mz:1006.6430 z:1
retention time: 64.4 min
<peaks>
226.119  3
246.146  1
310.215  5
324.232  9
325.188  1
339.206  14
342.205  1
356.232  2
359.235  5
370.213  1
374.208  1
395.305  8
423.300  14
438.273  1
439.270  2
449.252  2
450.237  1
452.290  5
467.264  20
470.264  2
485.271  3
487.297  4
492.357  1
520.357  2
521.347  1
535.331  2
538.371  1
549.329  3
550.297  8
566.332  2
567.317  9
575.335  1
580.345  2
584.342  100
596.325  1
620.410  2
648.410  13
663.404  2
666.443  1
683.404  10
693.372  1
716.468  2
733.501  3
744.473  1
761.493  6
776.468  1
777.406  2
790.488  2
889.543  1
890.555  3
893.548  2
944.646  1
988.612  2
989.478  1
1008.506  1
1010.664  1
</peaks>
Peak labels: y2 +QV = 246.146; y3 +L = 359.235; y4 +Q = 487.297; y5 +P = 584.342; y6 +V = 683.404; y8 +PI = 893.548; b3 +LPI = 324.232; b4 +V = 423.300; b5 +P = 520.357; b6 +Q = 648.410; b7 +L = 761.493; b8 +Q = 889.543; y4-NH3 = 470.264; y5-NH3 = 567.317; b7-NH3 = 744.473; a4 = 395.305; a5 = 492.357; a6 = 620.410; a7 = 733.501; parent-H2O = 988.612; PQ internal = 226.119; PIV internal = 310.215; VPQ internal = 325.188; PQL internal = 339.206; QLQ internal = 370.213; IVPQ internal = 438.273; PQLQ internal = 467.264; PIVPQ internal = 535.331
Proposed peptide: LPIVPQLQV
ID confidence: near certain, 99%
PTMs: none; Chemical formula: C48H83N11O12; Share of listed intensity explained: 82%; Cleavages seen: 7 of 8; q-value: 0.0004; Stretches of unproven order: P2-I3

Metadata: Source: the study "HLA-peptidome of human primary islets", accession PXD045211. Taxonomy: Homo sapiens. Islets lysed by bead beating in IGEPAL buffer; HLA-I complexes immunoprecipitated with W6/32 beads, peptides acid-eluted, 5 kDa filtered, C18 cleaned; nanoElute Aurora C18 60 min gradient on timsTOF SCP, DDA-PASEF. The sample: material: pancreatic islets; clinical group: non-diabetic donor; treatment: none (untreated); extract: HLA class I-bound peptides (W6/32 immunoprecipitation). No protease digestion was performed before the peptides were measured. Instrument for these spectra: timsTOF SCP.